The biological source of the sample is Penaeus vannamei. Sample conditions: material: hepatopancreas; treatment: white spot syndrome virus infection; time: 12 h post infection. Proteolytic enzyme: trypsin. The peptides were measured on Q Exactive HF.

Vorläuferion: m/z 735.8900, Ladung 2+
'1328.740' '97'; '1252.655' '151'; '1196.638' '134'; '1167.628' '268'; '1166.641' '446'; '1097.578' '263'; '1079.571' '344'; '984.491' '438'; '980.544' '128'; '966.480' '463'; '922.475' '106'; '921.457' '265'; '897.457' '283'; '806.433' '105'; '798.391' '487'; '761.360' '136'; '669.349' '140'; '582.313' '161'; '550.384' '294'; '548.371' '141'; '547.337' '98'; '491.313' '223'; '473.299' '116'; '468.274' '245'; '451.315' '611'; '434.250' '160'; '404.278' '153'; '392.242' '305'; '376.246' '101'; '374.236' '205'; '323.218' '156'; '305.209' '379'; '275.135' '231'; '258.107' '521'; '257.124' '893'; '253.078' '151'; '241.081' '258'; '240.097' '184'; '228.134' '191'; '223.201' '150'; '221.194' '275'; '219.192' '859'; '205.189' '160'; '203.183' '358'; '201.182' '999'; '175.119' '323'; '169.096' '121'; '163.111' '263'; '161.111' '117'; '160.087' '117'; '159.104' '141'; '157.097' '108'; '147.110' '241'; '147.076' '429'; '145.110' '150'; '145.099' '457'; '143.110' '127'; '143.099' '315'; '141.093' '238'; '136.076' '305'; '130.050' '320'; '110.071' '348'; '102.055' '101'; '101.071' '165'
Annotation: y1 +Q (147.076); y2 +Q (275.135); b1 +(itraq8)-Y (468.274); b2 +N (582.313); b3 +S (669.349); b4 +E (798.391); b5 +V (897.457); b6 +S (984.491); b7 +L (1097.578); b8 +V (1196.638); y1-NH3 (130.050); y2-H2O (257.124); y2-NH3 (258.107); b6-H2O (966.480); b7-H2O (1079.571); imm(Q) (101.071); imm(E) (102.055); imm(Y) (136.076)
Possible peptides:
#1 (itraq8)-YNSEVSLVQQ (99%)
Formula: C57[13C]7H103N16[15N]O22; Calculated monoisotopic mass: 1469.7669 Da; Mass error: -1.0 ppm; Order not shown by the fragments: none